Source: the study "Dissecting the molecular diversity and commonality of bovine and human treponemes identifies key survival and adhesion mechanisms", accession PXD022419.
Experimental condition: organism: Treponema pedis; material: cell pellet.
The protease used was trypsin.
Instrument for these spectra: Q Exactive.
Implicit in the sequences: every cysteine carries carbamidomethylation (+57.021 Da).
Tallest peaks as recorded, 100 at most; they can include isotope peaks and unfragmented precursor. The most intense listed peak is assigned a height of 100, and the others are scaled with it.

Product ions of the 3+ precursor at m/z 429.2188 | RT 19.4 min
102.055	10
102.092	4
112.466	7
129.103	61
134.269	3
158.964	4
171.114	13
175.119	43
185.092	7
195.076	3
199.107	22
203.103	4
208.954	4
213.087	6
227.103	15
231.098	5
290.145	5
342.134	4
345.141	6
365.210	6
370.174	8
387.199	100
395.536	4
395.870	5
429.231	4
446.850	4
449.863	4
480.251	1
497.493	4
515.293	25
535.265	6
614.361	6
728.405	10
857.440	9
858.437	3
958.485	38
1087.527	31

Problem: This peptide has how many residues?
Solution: Number of residues: 11.

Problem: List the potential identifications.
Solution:
* TPETENVKPDR (0.99)

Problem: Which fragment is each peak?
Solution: y1 175.119; y2 290.145; y3 387.199; y4 515.293; y5 614.361; y6 728.405; y7 857.440; y8 958.485; y9 1087.527; y10(3+) 395.536; b2 199.107; y3-NH3 370.174; y9-H2O(2+) 535.265; a2 171.114; PD-CO internal 185.092; ET-CO internal 203.103; PD internal 213.087; PE internal 227.103; ET internal 231.098; TEN internal 345.141; imm(E) 102.055; y10(3+)+i 395.870; y7+i 858.437